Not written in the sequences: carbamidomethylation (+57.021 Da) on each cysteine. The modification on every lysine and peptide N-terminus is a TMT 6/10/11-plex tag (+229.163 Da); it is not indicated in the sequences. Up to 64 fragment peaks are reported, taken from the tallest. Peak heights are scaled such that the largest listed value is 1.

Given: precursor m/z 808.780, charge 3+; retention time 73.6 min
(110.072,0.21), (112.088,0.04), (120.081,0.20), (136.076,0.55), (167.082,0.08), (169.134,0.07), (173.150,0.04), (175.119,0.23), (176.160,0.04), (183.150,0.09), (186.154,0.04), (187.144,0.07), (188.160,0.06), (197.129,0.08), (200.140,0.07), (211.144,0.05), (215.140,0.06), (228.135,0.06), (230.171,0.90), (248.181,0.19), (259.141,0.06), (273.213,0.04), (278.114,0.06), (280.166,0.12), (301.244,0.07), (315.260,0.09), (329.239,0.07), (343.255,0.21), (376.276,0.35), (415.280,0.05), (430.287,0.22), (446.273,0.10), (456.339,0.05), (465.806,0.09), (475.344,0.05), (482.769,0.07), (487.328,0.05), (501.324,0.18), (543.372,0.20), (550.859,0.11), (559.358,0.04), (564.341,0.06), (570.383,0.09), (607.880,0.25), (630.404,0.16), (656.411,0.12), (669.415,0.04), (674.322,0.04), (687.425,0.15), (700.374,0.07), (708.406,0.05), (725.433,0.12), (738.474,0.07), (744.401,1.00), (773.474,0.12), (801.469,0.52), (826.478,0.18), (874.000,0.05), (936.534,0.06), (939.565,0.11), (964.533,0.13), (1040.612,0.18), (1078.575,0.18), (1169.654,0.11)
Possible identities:
  LSISGNYNLETLM[Oxidation]SPLGITR [0.90]
Formula: C103[13C]4H179N26[15N]O34S
Theoretical neutral mass: 2423.2933 Da
Bond coverage: 12 of 19
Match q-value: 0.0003
From protein: Alpha-1-antitrypsin 1-5 (Serpina1e, Q00898)
Species: Mus musculus
Observed mass: 2423.318 Da
Assigned peaks: 112.088 immonium R-17, 136.076 immonium Y, 175.119 y1, 230.171 cleaved tag, 259.141 y2-17, 315.260 a1, 343.255 b1, 430.287 b2, 446.273 y4, 543.372 b3, 559.358 y5, 630.404 b4, 656.411 y6, 669.415 b5-18, 687.425 b5, 725.433 y7-18, 773.474 a6, 801.469 b6, 826.478 y8-64, 936.534 a7, 939.565 y9-64, 964.533 b7, 1040.612 y10-64, 1078.575 b8, 1169.654 y11-64

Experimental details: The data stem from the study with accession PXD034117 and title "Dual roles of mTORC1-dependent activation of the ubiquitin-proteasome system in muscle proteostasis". The biological source of the sample is Mus musculus. Experimental condition: material: skeletal muscle. The digest was prepared with trypsin. Source instrument: Q Exactive HF.